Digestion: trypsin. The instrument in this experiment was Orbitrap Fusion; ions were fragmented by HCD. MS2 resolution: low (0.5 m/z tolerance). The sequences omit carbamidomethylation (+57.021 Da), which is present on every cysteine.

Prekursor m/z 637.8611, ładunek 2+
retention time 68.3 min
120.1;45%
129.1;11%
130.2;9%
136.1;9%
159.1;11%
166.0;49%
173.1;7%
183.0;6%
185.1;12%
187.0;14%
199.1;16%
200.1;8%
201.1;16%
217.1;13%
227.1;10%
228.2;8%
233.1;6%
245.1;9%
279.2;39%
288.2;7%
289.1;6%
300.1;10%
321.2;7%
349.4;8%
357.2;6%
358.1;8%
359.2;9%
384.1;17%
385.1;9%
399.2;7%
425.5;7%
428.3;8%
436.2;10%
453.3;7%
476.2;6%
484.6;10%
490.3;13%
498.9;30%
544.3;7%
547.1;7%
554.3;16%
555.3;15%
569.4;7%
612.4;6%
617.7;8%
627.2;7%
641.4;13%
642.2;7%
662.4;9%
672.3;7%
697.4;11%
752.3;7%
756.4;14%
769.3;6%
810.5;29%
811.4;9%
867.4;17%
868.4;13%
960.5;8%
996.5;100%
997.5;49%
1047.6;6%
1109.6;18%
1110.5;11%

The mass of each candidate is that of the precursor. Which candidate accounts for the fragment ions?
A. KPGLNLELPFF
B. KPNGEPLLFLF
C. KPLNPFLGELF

Option C: KPLNPFLGELF.

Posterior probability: 99%
Marked peaks: b9 996.5; b9+i 997.5; y1 166.0; imm(F) 120.1; y2 279.2; b9^2 498.9; b7 810.5; b10 1109.6; b8 867.4; b6 697.4; b10+i 1110.5; b4-NH3 436.2; b7+i 811.4; b4 453.3; b3-H2O 321.2